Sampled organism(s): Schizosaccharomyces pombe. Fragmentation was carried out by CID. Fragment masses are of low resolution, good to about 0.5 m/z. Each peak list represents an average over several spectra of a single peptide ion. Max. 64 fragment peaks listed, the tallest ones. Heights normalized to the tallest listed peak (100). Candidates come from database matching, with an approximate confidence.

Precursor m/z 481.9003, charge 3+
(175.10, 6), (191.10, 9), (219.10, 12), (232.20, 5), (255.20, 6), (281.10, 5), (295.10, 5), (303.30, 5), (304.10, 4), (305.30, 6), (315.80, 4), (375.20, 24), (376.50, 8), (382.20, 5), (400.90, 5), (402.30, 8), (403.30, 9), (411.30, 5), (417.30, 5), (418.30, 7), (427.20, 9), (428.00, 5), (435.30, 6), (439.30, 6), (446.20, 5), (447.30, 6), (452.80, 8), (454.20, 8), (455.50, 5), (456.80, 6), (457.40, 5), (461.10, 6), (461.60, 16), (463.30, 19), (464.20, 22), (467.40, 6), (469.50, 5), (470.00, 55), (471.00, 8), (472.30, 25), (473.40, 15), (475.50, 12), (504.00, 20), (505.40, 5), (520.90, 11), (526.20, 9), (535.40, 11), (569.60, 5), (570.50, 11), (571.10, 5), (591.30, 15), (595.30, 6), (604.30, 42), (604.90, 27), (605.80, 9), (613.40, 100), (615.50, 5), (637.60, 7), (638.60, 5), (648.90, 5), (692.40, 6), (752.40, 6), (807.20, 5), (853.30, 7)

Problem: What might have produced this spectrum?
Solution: FAPHALDTSEAER
Conf.: near certain, 99%

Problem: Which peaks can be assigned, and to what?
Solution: y1 (175.10) | y3 (375.20) | y4 (504.00) | y5 (591.30) | y6 (692.40) | y7 (807.20) | y11^2 (613.40) | y12^2 (648.90) | b2 (219.10) | b7 (752.40) | b8 (853.30) | b10^2 (535.40) | y11-H2O^2 (604.30) | b10-H2O^2 (526.20) | a2 (191.10)